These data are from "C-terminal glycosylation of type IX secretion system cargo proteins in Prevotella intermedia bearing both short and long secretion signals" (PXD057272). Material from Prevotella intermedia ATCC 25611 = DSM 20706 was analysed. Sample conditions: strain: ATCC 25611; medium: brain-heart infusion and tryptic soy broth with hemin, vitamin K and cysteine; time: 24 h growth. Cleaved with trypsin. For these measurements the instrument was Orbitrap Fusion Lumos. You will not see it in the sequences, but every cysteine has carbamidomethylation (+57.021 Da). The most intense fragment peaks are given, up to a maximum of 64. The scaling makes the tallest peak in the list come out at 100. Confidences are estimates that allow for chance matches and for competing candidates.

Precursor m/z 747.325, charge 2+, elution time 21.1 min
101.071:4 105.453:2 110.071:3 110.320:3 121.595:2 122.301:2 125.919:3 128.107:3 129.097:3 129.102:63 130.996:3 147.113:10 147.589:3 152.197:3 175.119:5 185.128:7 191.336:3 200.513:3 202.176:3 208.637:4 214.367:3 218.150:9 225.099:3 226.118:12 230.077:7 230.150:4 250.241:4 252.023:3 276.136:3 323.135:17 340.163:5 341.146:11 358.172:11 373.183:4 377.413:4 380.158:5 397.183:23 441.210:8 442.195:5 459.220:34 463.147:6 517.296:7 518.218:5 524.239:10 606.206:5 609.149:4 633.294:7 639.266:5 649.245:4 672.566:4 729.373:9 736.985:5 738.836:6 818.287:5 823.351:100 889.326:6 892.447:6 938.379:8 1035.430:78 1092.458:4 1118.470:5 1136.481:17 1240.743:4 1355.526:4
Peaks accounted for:
y1-H2O 129.102
y1 147.113
b2 230.077
y2-H2O 230.150
b3-H2O 340.163
b3-NH3 341.146
b3 358.172
b4-H2O 441.210
b4-NH3 442.195
b4 459.220
y9++ 518.218
y4 524.239
y5 639.266
y7 823.351
y8 938.379
y9 1035.430
y10-H2O 1118.470
y10 1136.481
Candidates, best first: {"DNKTPDPSDM(ox)ETK": "99%"}
Modifications: oxidation on M10
Calculated monoisotopic mass: 1492.6352 Da
Explained intensity: 62%
Backbone bonds with an ion: 8 of 12
Protein's organism: Prevotella intermedia
Measured neutral mass: 1492.635 Da
Order not fixed by the main ion series: D1-N2, P7-S8, M10-T12